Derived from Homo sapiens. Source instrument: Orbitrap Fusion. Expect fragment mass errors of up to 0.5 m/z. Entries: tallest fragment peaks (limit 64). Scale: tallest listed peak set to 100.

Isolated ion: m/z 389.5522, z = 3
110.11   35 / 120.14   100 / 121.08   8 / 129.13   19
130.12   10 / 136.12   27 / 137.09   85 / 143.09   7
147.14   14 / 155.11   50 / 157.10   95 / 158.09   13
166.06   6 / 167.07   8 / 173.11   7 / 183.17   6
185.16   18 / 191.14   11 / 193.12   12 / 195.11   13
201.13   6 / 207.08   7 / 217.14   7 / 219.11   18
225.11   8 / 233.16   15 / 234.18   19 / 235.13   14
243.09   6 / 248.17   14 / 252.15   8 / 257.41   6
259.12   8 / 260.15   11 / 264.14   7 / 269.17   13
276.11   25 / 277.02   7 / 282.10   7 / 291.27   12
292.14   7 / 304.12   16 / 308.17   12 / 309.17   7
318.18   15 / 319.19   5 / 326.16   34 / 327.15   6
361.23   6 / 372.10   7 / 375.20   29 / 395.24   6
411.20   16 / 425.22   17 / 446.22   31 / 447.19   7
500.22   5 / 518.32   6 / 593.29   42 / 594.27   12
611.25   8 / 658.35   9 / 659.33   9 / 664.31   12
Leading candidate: LGHSFSLVGNK[+8.0142], secure
Modified residues: a heavy SILAC label on K11 | Share of listed intensity explained: 34% | Bonds covered: 6 of 10 | From protein: Host cell factor 1 (HCFC1, P51610) | Protein positions: 138-148 | Protein's organism: Homo sapiens | Neutral mass: 1165.635 Da
Peak labels:
F immonium	120.14
y1-H2O+	137.09
y1+	155.11
H immonium	110.11
y3+	326.16
y4+	425.22
y2+	269.17
b3+	308.17
y2-NH3+	252.15
a2+	143.09
b4+	395.24